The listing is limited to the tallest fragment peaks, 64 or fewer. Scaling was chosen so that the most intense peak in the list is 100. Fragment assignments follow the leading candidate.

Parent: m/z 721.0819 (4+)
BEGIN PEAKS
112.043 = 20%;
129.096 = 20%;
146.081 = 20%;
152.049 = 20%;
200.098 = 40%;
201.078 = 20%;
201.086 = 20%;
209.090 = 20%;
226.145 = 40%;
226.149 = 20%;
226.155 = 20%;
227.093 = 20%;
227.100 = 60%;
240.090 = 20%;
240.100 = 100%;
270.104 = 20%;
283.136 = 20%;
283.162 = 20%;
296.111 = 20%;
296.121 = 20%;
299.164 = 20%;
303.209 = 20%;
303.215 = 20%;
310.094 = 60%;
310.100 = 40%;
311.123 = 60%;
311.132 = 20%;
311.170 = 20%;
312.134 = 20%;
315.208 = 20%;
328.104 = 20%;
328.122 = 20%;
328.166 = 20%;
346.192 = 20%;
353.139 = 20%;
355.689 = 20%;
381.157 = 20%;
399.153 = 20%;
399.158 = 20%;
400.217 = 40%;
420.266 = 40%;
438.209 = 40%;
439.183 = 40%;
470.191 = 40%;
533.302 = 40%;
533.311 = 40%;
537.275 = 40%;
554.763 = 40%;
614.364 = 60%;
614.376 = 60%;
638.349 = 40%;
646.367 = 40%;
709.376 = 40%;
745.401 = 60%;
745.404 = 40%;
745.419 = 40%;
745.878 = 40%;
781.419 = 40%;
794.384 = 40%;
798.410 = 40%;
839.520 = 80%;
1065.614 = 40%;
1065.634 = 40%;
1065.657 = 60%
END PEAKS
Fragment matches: 303.22 is y2, 614.36 is y5, 839.52 is y7, 420.27 is y7(2+), 1065.61 is y9, 533.30 is y9(2+), 646.37 is y11(2+), 794.38 is y13(2+), 328.17 is b3, 745.40 is y13-H3PO4(2+), 240.10 is b2-NH3, 311.13 is b3-NH3, 438.21 is b4-H2O, 537.28 is b5-H2O, 709.38 is b7-H3PO4
Sequence: QQAQVT[Phospho]AAEDTAS[Phospho]EPEPEPKPVDRK
Confidence: 70%
Alternative assignments: QQAQVTAAEDT[Phospho]AS[Phospho]EPEPEPKPVDRK, 15%
Protein match: Phosphatidate cytidylyltransferase (CHLRE_03g186200v5, A0A2K3DY25)

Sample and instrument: This one is from Chlamydomonas reinhardtii. Phosphoproteomics of Chlamydomonas reinhardtii wild type and phototropin mutant cells to find kinases in the phototropin signaling pathway. Cells were dark acclimated and then exposed to blue light. Digested with trypsin. Analysis was carried out on TripleTOF 5600.